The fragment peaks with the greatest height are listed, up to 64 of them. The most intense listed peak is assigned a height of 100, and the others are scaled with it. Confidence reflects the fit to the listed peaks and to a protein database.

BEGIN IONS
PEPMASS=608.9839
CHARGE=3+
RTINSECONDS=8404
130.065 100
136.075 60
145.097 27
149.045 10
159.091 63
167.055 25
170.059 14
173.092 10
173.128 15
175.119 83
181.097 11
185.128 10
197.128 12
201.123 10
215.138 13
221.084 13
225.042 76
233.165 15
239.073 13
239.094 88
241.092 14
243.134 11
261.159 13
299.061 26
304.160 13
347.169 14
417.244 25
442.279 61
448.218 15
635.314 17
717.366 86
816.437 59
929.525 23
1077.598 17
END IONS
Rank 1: TAADNYLFLVNWLER, near certain
Molecular formula: C85H125N21O24
Theoretical neutral mass: 1823.9206 Da
Bonds covered: 7 of 14
Order not fixed by the main ion series: T1-A2, A3-F8, N11-W12
Peak identities: immonium Y = 136.08 | a2 = 145.10 | immonium W = 159.09 | b2 = 173.09 | y1 = 175.12 | internal LE-CO = 215.14 | internal LF-CO = 233.17 | internal LE = 243.13 | internal LF = 261.16 | y2 = 304.16 | y3 = 417.24 | y5 = 717.37 | y6 = 816.44 | y7 = 929.53

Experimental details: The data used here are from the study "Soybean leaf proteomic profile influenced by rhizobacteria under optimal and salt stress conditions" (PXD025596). Taxon: Glycine max. Conditions of this sample: material: leaf; setting: growth chamber, vermiculite; time: 28 days after planting. Enzymatic digestion was performed using trypsin. Which instrument? Q Exactive HF.